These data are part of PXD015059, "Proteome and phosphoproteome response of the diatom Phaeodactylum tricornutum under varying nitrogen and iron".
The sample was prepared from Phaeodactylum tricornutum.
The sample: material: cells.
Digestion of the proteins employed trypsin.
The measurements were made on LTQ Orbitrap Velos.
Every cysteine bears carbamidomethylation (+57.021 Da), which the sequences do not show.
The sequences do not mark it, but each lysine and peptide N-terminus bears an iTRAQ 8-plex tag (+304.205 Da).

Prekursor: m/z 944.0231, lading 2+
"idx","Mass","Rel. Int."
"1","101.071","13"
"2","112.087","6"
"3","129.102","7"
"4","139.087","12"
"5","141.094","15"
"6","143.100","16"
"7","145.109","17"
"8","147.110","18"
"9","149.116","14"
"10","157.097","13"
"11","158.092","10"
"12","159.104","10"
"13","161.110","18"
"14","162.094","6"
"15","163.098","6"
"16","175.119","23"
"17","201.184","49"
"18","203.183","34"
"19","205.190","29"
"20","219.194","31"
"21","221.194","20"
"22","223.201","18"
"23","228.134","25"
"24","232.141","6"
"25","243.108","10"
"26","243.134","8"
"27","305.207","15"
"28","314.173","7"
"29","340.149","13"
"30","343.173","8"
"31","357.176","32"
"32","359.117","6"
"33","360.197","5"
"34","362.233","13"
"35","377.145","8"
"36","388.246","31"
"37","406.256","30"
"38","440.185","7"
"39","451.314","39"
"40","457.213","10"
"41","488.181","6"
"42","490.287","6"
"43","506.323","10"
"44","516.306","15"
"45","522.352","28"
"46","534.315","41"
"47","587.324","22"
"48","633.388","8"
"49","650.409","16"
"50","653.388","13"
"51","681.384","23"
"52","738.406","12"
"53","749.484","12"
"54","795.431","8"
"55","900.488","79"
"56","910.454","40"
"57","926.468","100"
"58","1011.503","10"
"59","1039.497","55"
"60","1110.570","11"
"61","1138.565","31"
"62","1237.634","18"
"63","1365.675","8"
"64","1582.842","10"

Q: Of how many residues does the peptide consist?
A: Length: 12 residues.

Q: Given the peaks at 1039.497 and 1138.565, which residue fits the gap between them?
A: Gap 99.068: valine (V), residue mass 99.068.

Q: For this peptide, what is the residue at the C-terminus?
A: Lysine (K).

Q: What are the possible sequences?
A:
  TQFGGDEVVQAK: 99%

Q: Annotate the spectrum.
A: {"451.314": "y1", "522.352": "y2", "650.409": "y3", "749.484": "y4", "406.256": "b1", "534.315": "b2", "681.384": "b3", "738.406": "b4", "795.431": "b5", "910.454": "b6", "1039.497": "b7", "1138.565": "b8", "1237.634": "b9", "1365.675": "b10", "633.388": "y3-NH3", "516.306": "b2-H2O", "506.323": "a2", "653.388": "a3", "1011.503": "a7", "1110.570": "a8", "359.117": "int. GGDE", "377.145": "int. FGGD", "101.071": "immonium Q"}

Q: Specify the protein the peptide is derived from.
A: malate dehydrogenase (PTTT1_LOCUS33336, A0A8J9SQU9), residues 168 to 179.